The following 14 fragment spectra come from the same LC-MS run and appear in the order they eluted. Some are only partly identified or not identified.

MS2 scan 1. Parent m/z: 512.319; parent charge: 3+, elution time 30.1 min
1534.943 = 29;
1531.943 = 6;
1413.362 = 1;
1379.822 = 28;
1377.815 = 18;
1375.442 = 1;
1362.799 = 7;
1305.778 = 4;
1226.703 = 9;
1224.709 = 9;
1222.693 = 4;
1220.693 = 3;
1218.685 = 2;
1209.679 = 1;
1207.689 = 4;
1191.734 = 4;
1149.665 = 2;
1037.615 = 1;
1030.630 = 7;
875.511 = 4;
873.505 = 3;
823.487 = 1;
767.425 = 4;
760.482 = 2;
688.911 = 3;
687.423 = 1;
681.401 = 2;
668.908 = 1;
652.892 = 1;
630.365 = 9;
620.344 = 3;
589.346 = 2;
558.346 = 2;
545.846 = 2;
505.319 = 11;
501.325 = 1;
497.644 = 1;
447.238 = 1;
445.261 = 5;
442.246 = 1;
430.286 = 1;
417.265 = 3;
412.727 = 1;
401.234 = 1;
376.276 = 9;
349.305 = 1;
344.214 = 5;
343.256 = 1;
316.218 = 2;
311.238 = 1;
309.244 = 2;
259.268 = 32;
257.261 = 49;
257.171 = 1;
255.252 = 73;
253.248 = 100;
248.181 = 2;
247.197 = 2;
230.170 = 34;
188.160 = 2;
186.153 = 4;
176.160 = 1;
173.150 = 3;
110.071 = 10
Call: [TMT6plex]-NTLK[TMT6plex]DEK[TMT6plex], uncertain, 45% / [TMT6plex]-NTIK[TMT6plex]DEK[TMT6plex], uncertain, 45%
Leucine and isoleucine cannot be told apart here.
Fragment matches for the leading candidate:
- 376.276: y1
- 505.319: y2
- 620.344: y3
- 545.846: y5^2
- 1191.734: y6
- 344.214: b1
- 445.261: b2
- 558.346: b3
- 1030.630: b5
- 316.218: a1
- 417.265: a2
- 1534.943: p
- 230.170: tag ion

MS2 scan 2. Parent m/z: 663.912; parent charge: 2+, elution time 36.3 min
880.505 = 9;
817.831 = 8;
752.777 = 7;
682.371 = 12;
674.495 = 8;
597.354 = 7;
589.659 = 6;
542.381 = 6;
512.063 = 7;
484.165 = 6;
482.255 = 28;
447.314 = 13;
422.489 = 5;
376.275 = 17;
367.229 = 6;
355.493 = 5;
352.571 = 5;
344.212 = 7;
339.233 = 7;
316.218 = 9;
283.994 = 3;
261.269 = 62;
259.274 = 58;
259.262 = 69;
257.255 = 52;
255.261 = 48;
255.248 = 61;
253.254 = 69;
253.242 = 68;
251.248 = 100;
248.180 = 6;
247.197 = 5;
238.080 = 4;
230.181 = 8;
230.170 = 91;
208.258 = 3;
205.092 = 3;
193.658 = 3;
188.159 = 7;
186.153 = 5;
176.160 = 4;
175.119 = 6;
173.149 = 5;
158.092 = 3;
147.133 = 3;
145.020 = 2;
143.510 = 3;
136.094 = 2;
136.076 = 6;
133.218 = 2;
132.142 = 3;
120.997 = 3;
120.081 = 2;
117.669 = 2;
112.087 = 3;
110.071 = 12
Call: [TMT6plex]-HDLSVVAK[TMT6plex], probable, 90%
Molecular formula: C54[13C]8H105N13[15N]2O16
Share of listed intensity explained: 20%
Bond coverage: 5 of 7
Order not shown by the fragments: L3-S4
Fragment matches:
- 376.275: y1
- 447.314: y2
- 367.229: b1
- 482.255: b2
- 682.371: b4
- 880.505: b6
- 339.233: a1
- 110.071: imm. H
- 230.170: tag ion

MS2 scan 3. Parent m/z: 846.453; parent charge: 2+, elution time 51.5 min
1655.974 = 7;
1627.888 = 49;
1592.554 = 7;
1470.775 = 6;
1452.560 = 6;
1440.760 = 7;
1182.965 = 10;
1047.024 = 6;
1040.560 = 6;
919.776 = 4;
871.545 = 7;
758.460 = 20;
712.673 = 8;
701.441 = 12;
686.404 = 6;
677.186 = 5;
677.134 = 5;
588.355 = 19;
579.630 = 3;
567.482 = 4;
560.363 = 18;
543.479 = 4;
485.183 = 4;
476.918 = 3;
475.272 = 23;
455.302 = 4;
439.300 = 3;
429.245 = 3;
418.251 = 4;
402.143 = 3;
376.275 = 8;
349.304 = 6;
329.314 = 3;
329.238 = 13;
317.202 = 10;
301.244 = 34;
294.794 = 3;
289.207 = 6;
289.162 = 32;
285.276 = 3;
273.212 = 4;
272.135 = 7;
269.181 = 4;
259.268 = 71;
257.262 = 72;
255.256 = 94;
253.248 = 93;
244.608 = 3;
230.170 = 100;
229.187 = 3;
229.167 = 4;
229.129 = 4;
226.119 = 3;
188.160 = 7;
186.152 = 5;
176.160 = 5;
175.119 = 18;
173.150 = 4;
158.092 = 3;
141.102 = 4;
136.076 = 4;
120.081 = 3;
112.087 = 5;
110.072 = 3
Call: [TMT6plex]-STGIIGIVNGM[Oxidation]DNR, secure, 99%
Molecular formula: C67[13C]4H123N20[15N]O24S
Share of listed intensity explained: 31%
Bond coverage: 9 of 13
Order not shown by the fragments: V8-D12
Fragment matches:
- 175.119: y1
- 289.162: y2
- 317.202: b1
- 418.251: b2
- 475.272: b3
- 588.355: b4
- 701.441: b5
- 758.460: b6
- 871.545: b7
- 158.092: y1-NH3
- 272.135: y2-NH3
- 289.207: a1
- 560.363: a4
- 112.087: imm. R-NH3
- 230.170: tag ion

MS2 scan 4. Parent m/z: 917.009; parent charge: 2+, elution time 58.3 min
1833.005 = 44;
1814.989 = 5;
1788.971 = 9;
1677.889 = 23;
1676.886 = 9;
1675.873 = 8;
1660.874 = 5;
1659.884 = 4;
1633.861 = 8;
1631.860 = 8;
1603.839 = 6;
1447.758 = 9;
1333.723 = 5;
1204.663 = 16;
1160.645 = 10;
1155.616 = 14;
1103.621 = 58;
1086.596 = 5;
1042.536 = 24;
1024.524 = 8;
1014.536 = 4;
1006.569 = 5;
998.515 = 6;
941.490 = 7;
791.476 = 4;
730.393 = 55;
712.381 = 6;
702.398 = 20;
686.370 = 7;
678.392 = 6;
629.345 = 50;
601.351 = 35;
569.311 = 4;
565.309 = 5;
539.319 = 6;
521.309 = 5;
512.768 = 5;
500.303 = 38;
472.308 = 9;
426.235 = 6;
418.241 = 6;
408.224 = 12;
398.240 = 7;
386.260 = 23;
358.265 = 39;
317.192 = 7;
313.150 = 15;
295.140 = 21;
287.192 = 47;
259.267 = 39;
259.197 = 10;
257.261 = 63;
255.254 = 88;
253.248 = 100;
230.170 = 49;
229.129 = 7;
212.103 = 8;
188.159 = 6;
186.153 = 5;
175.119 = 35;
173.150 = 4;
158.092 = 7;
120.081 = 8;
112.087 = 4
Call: [TMT6plex]-GVNETPGGTILFTAAR, secure, 99%
Molecular formula: C78[13C]4H134N21[15N]O25
Share of listed intensity explained: 60%
Bond coverage: 13 of 15
Order not shown by the fragments: none
Fragment matches:
- 175.119: y1
- 317.192: y3
- 418.241: y4
- 565.309: y5
- 678.392: y6
- 791.476: y7
- 1006.569: y10
- 1103.621: y11
- 1204.663: y12
- 1333.723: y13
- 1447.758: y14
- 287.192: b1
- 386.260: b2
- 500.303: b3
- 629.345: b4
- 730.393: b5
- 941.490: b8
- 1042.536: b9
- 1155.616: b10
- 158.092: y1-NH3
- 229.129: y2-NH3
- 1086.596: y11-NH3
- 712.381: b5-H2O
- 1024.524: b9-H2O
- 259.197: a1
- 358.265: a2
- 472.308: a3
- 601.351: a4
- 702.398: a5
- 1014.536: a9
- 1833.005: p
- 212.103: internal PGG
- 313.150: internal TPGG
- 426.235: internal PGGTI
- 539.319: internal PGGTIL
- 112.087: imm. R-NH3
- 120.081: imm. F
- 230.170: tag ion

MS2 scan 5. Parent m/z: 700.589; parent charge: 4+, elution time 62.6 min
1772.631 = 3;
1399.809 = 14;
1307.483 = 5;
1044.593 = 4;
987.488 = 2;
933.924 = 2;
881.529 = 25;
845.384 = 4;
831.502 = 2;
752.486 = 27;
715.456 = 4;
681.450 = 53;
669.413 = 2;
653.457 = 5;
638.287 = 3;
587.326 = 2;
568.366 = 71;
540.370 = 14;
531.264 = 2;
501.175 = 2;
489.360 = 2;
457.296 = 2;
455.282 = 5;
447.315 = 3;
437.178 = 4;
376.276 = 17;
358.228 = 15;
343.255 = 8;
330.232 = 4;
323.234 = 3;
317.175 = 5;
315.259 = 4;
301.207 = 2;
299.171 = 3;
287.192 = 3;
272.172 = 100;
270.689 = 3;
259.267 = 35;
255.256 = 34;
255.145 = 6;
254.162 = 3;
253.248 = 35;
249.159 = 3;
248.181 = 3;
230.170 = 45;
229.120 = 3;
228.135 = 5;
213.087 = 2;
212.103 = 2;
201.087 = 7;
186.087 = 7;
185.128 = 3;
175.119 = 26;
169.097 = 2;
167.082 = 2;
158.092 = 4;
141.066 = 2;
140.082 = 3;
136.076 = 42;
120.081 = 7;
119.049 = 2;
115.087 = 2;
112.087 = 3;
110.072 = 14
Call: [+229.1629]-GAPIIAEYLGGAVNC[+45.9877]DAHHM[+15.9949]TDPR, probable, 90%
Fragment matches:
- 175.119: y1
- 272.172: y2
- 287.192: b1
- 358.228: b2
- 455.282: b3
- 568.366: b4
- 681.450: b5
- 752.486: b6
- 881.529: b7
- 1044.593: b8
- 158.092: y1-NH3
- 254.162: y2-H2O
- 255.145: y2-NH3
- 330.232: a2
- 540.370: a4
- 653.457: a5
- 169.097: internal AP
- 185.128: internal IA
- 186.087: internal GGA
- 201.087: internal AE
- 213.087: internal DP
- 228.135: internal LGG
- 299.171: internal LGGA
- 501.175: internal HM[+15.9949]TD
- 110.072: imm. H
- 112.087: imm. R-NH3
- 136.076: imm. Y
- 230.170: tag ion

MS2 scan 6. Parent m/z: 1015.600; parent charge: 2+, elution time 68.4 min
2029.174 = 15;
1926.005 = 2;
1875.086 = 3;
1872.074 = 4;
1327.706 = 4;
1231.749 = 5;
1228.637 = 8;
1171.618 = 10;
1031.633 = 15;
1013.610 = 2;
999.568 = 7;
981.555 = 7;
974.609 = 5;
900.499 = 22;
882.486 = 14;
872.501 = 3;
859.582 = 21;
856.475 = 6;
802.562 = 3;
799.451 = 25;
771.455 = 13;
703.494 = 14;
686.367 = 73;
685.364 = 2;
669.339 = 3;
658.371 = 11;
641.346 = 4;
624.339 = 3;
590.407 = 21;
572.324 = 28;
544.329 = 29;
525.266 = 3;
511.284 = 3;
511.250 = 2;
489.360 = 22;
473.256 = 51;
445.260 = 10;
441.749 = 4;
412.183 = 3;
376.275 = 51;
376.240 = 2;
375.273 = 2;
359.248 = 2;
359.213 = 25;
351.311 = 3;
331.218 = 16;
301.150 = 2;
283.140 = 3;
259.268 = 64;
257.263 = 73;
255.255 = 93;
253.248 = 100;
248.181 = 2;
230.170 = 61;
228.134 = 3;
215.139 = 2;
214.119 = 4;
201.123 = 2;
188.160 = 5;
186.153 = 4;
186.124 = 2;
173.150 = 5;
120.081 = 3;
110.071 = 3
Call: [TMT6plex]-ENVNITVGDGVLTIK[TMT6plex], secure, 99%
Molecular formula: C84[13C]8H158N20[15N]2O28
Share of listed intensity explained: 59%
Bond coverage: 14 of 14
Order not shown by the fragments: none
Fragment matches:
- 376.275: y1
- 489.360: y2
- 590.407: y3
- 703.494: y4
- 802.562: y5
- 859.582: y6
- 974.609: y7
- 1031.633: y8
- 1231.749: y10
- 359.213: b1
- 473.256: b2
- 572.324: b3
- 686.367: b4
- 799.451: b5
- 900.499: b6
- 999.568: b7
- 1171.618: b9
- 1228.637: b10
- 1327.706: b11
- 359.248: y1-NH3
- 1013.610: y8-H2O
- 669.339: b4-NH3
- 882.486: b6-H2O
- 981.555: b7-H2O
- 331.218: a1
- 445.260: a2
- 544.329: a3
- 658.371: a4
- 771.455: a5
- 872.501: a6
- 186.124: internal NV-CO
- 201.123: internal TV
- 214.119: internal NV
- 215.139: internal IT
- 228.134: internal NI
- 230.170: tag ion

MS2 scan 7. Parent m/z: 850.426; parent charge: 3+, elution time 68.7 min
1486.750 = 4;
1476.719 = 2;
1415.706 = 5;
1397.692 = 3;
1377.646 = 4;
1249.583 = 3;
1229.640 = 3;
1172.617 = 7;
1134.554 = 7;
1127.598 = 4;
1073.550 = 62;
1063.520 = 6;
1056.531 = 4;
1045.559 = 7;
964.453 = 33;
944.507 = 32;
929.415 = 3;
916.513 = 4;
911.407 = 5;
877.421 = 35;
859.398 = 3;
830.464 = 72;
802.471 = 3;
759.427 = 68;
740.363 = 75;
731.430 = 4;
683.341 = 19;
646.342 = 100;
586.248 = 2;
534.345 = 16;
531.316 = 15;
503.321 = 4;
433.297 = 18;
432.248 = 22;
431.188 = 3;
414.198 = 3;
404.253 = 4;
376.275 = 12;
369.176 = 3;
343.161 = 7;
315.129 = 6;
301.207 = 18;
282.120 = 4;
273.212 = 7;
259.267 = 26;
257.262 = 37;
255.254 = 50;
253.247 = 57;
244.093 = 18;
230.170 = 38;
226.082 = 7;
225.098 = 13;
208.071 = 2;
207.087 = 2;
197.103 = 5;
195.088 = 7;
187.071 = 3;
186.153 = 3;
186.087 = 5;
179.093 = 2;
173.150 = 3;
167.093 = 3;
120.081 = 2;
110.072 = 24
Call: [+229.1629]-AMVDLANEVGADAVSHGC[+45.9877]TGK[+229.1629], probable, 90%
Fragment matches:
- 376.275: y1
- 433.297: y2
- 534.345: y3
- 683.341: y4
- 740.363: y5
- 877.421: y6
- 964.453: y7
- 1063.520: y8
- 1134.554: y9
- 1249.583: y10
- 1377.646: y12
- 1476.719: y13
- 301.207: b1
- 432.248: b2
- 531.316: b3
- 646.342: b4
- 759.427: b5
- 830.464: b6
- 944.507: b7
- 1073.550: b8
- 1172.617: b9
- 1229.640: b10
- 1415.706: b12
- 1486.750: b13
- 1056.531: b8-NH3
- 1397.692: b12-H2O
- 273.212: a1
- 404.253: a2
- 503.321: a3
- 731.430: a5
- 802.471: a6
- 916.513: a7
- 1045.559: a8
- 167.093: internal HG-CO
- 186.087: internal AN
- 187.071: internal AD
- 195.088: internal HG
- 197.103: internal SH-CO
- 207.087: internal SH-H2O
- 225.098: internal SH
- 226.082: internal NE-H2O
- 244.093: internal NE
- 282.120: internal SHG
- 315.129: internal ANE
- 343.161: internal NEV
- 414.198: internal DLAN
- 110.072: imm. H
- 230.170: tag ion

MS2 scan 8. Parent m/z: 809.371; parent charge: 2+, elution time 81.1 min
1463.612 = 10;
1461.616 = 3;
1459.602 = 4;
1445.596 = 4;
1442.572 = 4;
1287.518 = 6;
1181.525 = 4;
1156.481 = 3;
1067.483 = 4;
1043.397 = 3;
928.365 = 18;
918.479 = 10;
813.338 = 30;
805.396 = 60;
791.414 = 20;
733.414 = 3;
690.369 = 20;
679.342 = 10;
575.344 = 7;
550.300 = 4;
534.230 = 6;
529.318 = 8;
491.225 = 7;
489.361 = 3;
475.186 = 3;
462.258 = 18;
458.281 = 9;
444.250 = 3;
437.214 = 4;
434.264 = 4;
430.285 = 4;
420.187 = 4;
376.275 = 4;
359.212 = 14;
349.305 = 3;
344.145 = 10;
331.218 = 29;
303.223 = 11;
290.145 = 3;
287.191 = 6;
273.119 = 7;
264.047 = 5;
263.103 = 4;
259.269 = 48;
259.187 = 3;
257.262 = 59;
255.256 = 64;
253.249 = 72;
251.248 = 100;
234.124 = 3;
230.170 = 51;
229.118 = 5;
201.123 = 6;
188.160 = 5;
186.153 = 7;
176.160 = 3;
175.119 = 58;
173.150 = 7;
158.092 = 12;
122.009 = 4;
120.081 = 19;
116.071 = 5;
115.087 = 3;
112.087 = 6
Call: [+229.1629]-TMLDDLC[+45.9877]NFDR, probable, 90%
Fragment matches:
- 175.119: y1
- 290.145: y2
- 437.214: y3
- 813.338: y6
- 928.365: y7
- 1043.397: y8
- 1156.481: y9
- 1287.518: y10
- 331.218: b1
- 462.258: b2
- 575.344: b3
- 690.369: b4
- 805.396: b5
- 918.479: b6
- 1067.483: b7
- 1181.525: b8
- 158.092: y1-NH3
- 273.119: y2-NH3
- 420.187: y3-NH3
- 534.230: y4-NH3
- 444.250: b2-H2O
- 303.223: a1
- 434.264: a2
- 344.145: internal LDD
- 475.186: internal MLDD
- 112.087: imm. R-NH3
- 120.081: imm. F
- 230.170: tag ion
Apparently also in the isolation window: [TMT6plex]-EVAFDIAAEK[TMT6plex]VDEVFER (3+, m/z 809.11): b2 458.281, b3 529.318, y4 550.300, y5 679.342, b5 791.414

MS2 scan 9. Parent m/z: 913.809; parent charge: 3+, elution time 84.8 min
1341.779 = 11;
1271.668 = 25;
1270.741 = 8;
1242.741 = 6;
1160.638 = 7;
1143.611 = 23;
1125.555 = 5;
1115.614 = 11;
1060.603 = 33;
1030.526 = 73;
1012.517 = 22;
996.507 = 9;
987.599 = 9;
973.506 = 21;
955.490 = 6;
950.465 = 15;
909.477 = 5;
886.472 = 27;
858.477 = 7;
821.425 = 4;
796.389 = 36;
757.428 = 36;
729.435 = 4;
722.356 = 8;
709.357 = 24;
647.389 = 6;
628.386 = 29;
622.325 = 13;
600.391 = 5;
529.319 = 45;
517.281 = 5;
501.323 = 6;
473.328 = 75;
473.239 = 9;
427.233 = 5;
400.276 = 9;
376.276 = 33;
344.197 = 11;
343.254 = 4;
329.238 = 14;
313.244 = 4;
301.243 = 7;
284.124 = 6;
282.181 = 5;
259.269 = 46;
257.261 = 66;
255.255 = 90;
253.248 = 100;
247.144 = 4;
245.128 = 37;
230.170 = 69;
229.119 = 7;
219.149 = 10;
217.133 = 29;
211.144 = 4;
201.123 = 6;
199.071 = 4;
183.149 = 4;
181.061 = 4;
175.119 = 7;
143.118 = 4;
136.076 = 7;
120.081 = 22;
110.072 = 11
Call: [+229.1629]-VAEVEESGIQPFVESLSSC[+45.9877]PK[+229.1629], probable, 90%
Fragment matches:
- 376.276: y1
- 473.328: y2
- 622.325: y3
- 709.357: y4
- 796.389: y5
- 909.477: y6
- 996.507: y7
- 1125.555: y8
- 329.238: b1
- 400.276: b2
- 529.319: b3
- 628.386: b4
- 757.428: b5
- 886.472: b6
- 973.506: b7
- 1030.526: b8
- 1143.611: b9
- 1271.668: b10
- 955.490: b7-H2O
- 1012.517: b8-H2O
- 301.243: a1
- 501.323: a3
- 600.391: a4
- 729.435: a5
- 858.477: a6
- 1115.614: a9
- 201.123: internal SL
- 217.133: internal PF-CO
- 219.149: internal FV-CO
- 229.119: internal EV
- 245.128: internal PF
- 247.144: internal FV
- 344.197: internal PFV
- 473.239: internal PFVE
- 120.081: imm. F
- 230.170: tag ion

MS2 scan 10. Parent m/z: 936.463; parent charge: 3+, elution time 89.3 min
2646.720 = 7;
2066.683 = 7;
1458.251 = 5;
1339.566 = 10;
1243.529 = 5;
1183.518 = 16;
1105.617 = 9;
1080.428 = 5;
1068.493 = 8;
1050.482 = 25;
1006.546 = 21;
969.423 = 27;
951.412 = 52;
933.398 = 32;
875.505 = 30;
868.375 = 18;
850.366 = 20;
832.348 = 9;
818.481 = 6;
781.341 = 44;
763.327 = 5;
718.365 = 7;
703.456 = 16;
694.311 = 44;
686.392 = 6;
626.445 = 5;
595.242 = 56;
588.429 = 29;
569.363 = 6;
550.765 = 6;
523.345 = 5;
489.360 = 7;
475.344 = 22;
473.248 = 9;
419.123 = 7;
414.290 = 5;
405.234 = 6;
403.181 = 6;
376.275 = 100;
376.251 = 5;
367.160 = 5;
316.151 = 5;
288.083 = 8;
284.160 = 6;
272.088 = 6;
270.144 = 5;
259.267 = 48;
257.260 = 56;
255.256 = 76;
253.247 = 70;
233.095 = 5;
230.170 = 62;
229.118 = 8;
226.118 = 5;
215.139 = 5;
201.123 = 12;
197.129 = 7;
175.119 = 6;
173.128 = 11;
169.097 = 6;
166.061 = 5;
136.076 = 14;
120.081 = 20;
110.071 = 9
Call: [+229.1629]-C[+45.9877]TDVSSTVDSSLTMVMGDDLVK[+229.1629], probable, 90%
Fragment matches:
- 376.275: y1
- 475.344: y2
- 588.429: y3
- 703.456: y4
- 818.481: y5
- 875.505: y6
- 1006.546: y7
- 1105.617: y8
- 595.242: b3
- 694.311: b4
- 781.341: b5
- 868.375: b6
- 969.423: b7
- 1068.493: b8
- 1183.518: b9
- 763.327: b5-H2O
- 850.366: b6-H2O
- 951.412: b7-H2O
- 1050.482: b8-H2O
- 1339.566: b11-H2O
- 173.128: internal TV-CO
- 197.129: internal LT-H2O
- 201.123: internal TV
- 215.139: internal LT
- 229.118: internal DL
- 233.095: internal TM
- 288.083: internal GDD
- 316.151: internal TDV
- 403.181: internal TDVS
- 419.123: internal MGDD
- 230.170: tag ion

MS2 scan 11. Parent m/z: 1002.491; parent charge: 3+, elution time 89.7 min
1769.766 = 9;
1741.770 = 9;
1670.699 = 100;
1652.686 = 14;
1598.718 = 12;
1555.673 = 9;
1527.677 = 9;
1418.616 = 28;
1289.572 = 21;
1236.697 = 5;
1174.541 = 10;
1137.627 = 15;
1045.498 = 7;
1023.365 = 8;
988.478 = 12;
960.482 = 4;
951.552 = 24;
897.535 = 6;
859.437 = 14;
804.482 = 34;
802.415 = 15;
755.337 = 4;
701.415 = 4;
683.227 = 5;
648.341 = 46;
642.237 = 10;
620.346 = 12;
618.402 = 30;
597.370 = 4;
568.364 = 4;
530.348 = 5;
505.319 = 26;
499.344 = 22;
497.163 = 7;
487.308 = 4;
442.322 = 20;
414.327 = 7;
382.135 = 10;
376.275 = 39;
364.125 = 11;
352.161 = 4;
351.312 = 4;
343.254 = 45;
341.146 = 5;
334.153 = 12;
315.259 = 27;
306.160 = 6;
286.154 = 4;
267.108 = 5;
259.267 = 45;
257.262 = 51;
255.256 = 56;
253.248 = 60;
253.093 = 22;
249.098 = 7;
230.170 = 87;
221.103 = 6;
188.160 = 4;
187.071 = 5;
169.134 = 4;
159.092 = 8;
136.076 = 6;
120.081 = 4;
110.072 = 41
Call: [+229.1629]-IVGC[+45.9877]PGGEGEDEHDVVWFWLEK[+229.1629], probable, 90%
Fragment matches:
- 376.275: y1
- 505.319: y2
- 618.402: y3
- 804.482: y4
- 951.552: y5
- 1137.627: y6
- 1236.697: y7
- 343.254: b1
- 442.322: b2
- 499.344: b3
- 648.341: b4
- 802.415: b6
- 859.437: b7
- 988.478: b8
- 1045.498: b9
- 1174.541: b10
- 1289.572: b11
- 1418.616: b12
- 1555.673: b13
- 1670.699: b14
- 1769.766: b15
- 487.308: y2-H2O
- 1652.686: b14-H2O
- 315.259: a1
- 414.327: a2
- 620.346: a4
- 960.482: a8
- 1527.677: a13
- 1741.770: a15
- 187.071: internal GE
- 249.098: internal EH-H2O
- 253.093: internal HD
- 267.108: internal EH
- 286.154: internal VW
- 306.160: internal WF-CO
- 334.153: internal WF
- 341.146: internal PGGE
- 352.161: internal HDV
- 364.125: internal DEH-H2O
- 382.135: internal DEH
- 497.163: internal DEHD
- 110.072: imm. H
- 120.081: imm. F
- 159.092: imm. W
- 230.170: tag ion

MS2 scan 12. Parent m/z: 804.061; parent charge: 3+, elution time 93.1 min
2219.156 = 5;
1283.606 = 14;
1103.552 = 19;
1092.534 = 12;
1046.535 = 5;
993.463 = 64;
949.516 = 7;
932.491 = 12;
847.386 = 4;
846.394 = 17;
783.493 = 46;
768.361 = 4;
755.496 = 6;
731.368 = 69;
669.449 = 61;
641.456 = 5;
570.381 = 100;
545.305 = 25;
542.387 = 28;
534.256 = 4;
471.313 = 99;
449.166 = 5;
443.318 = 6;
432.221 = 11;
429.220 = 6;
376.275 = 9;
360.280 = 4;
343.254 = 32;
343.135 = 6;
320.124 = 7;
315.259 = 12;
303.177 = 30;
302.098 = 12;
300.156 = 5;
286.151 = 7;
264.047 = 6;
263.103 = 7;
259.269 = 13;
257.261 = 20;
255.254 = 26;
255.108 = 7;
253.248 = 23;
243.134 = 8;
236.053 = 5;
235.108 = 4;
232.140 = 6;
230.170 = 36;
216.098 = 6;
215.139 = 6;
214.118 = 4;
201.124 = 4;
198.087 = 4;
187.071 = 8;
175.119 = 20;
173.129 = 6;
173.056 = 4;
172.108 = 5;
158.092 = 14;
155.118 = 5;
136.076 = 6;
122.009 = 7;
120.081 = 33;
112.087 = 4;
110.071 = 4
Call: [+229.1629]-LQVVNC[+45.9877]NGNTVFDGELEAGR, probable, 90%
Fragment matches:
- 175.119: y1
- 232.140: y2
- 303.177: y3
- 432.221: y4
- 545.305: y5
- 731.368: y7
- 846.394: y8
- 993.463: y9
- 1092.534: y10
- 343.254: b1
- 471.313: b2
- 570.381: b3
- 669.449: b4
- 783.493: b5
- 932.491: b6
- 1046.535: b7
- 1103.552: b8
- 158.092: y1-NH3
- 286.151: y3-NH3
- 315.259: a1
- 443.318: a2
- 542.387: a3
- 641.456: a4
- 755.496: a5
- 173.056: internal DG
- 173.129: internal TV-CO
- 187.071: internal GE
- 198.087: internal NT-H2O
- 201.124: internal TV
- 214.118: internal VN
- 215.139: internal EL-CO
- 216.098: internal NT
- 235.108: internal FD-CO
- 236.053: internal NC[+45.9877]-CO
- 243.134: internal EL
- 263.103: internal FD
- 264.047: internal NC[+45.9877]
- 300.156: internal GEL
- 302.098: internal DGE
- 320.124: internal FDG
- 449.166: internal FDGE
- 112.087: imm. R-NH3
- 120.081: imm. F
- 230.170: tag ion

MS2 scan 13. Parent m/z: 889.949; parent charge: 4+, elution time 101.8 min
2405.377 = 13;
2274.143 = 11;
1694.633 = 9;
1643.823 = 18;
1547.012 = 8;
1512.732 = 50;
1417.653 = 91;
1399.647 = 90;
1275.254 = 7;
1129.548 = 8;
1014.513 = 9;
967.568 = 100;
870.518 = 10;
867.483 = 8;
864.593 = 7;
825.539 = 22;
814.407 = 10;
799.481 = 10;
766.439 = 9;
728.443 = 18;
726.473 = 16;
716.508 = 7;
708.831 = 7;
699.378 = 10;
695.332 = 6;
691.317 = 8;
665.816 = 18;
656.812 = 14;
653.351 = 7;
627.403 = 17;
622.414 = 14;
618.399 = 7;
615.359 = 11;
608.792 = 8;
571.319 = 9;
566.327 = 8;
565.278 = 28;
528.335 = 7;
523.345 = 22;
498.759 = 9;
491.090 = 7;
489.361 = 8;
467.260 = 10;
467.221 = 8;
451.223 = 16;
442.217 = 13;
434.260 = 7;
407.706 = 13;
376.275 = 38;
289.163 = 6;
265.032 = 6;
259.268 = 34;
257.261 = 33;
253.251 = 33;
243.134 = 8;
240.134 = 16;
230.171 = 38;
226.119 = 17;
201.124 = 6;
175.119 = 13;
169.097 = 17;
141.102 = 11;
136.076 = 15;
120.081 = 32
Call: [+229.1629]-GFHGADSIDSNSILLEDC[+45.9877]DVLIPAALGGVINR, probable, 90%
Fragment matches:
- 175.119: y1
- 289.163: y2
- 615.359: y6
- 728.443: y7
- 799.481: y8
- 870.518: y9
- 967.568: y10
- 434.260: b2
- 571.319: b3
- 699.378: b5
- 814.407: b6
- 407.706: b6^2
- 451.223: b7^2
- 1014.513: b8
- 1129.548: b9
- 565.278: b9^2
- 608.792: b10^2
- 665.816: b11^2
- 1417.653: b12
- 1643.823: b14
- 442.217: b7-H2O^2
- 498.759: b8-H2O^2
- 656.812: b11-H2O^2
- 1399.647: b12-H2O
- 1512.732: b13-H2O
- 141.102: internal PA-CO
- 169.097: internal PA
- 201.124: internal SI
- 240.134: internal PAA
- 243.134: internal LE
- 265.032: internal DC[+45.9877]
- 467.260: internal PAALGG
- 120.081: imm. F
- 230.171: tag ion

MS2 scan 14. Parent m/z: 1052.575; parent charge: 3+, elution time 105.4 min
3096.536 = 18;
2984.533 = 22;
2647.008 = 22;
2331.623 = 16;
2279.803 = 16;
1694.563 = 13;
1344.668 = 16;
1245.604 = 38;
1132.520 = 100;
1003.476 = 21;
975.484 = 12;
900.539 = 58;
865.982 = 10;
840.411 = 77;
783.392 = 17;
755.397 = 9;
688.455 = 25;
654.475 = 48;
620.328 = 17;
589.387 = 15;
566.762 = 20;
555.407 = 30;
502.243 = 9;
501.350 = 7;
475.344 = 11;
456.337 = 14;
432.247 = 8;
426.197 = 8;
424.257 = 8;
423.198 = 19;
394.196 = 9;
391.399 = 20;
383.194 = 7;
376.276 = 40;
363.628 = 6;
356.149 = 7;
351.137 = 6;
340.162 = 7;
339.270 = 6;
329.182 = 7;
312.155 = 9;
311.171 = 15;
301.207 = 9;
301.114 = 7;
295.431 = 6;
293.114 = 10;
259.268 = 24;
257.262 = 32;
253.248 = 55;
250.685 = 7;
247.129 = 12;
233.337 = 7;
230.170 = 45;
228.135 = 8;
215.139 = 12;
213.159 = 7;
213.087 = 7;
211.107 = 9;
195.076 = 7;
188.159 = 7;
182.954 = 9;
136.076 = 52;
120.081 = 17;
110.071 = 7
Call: [TMT6plex]-AMSTYGYEIVQTLIVDIEPDVNVK[TMT6plex], secure, 99%
Molecular formula: C137[13C]8H233N29[15N]2O44S
Share of listed intensity explained: 54%
Bond coverage: 14 of 23
Order not shown by the fragments: S3-T4, Q11-E18, P19-D20
Fragment matches:
- 376.276: y1
- 475.344: y2
- 589.387: y3
- 688.455: y4
- 900.539: y6
- 301.207: b1
- 432.247: b2
- 620.328: b4
- 783.392: b5
- 840.411: b6
- 1003.476: b7
- 1132.520: b8
- 1245.604: b9
- 1344.668: b10
- 755.397: a5
- 975.484: a7
- 213.087: internal PD
- 213.159: internal IV
- 215.139: internal TL
- 228.135: internal VQ
- 293.114: internal YE
- 311.171: internal VQT-H2O
- 312.155: internal PDV
- 329.182: internal VQT
- 426.197: internal PDVN
- 136.076: imm. Y
- 230.170: tag ion

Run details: Origin (species): Lathyrus oleraceus subsp. oleraceus. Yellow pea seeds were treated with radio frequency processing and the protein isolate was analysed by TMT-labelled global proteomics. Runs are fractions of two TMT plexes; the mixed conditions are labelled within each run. Experimental condition: material: seed protein isolate. Peptides were generated by digestion with trypsin. Data were collected on Q Exactive.